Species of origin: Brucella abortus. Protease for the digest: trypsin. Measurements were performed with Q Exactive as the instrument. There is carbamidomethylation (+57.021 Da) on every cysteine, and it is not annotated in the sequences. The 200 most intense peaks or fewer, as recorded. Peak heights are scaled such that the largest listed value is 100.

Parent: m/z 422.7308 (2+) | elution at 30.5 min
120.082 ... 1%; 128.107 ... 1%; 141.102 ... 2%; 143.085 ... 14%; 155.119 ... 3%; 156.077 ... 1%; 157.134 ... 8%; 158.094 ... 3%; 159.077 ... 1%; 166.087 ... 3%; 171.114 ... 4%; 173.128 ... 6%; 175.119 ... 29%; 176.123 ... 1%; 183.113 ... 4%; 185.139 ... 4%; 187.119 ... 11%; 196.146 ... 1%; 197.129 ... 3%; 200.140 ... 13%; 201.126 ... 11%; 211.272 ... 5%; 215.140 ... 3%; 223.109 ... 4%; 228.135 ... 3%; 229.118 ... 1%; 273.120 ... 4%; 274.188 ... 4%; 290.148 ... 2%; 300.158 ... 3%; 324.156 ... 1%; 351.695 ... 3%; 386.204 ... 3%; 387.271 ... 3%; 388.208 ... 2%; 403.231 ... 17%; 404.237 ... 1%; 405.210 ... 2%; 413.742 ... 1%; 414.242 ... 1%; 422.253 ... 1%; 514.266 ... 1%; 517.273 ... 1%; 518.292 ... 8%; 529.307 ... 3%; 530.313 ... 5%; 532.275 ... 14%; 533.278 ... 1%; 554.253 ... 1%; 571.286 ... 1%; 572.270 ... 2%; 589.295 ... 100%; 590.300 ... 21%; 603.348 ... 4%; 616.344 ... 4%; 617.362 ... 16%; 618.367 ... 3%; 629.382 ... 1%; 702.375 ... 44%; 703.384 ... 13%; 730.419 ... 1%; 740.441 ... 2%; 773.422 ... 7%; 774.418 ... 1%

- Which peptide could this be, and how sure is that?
  AALGELDR [firm]

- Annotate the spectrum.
  y1-NH3	158.094
LG internal	171.114
y1	175.119
y1 isotope	176.123
LD-CO internal	201.126
LD internal	229.118
y2-NH3	273.120
y2	290.148
LGE internal	300.158
y6++	351.695
y3-NH3	386.204
y3	403.231
y3 isotope	404.237
y4-H2O	514.266
y4	532.275
y4 isotope	533.278
y5-H2O	571.286
y5-NH3	572.270
y5	589.295
y5 isotope	590.300
y6	702.375
y6 isotope	703.384
y7	773.422
y7 isotope	774.418

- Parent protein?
  Endoribonuclease L-PSP/chorismate mutase-like domain-containing protein (BruAb1_1171, Q57CX4), residues 81 to 88.

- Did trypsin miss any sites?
  None present.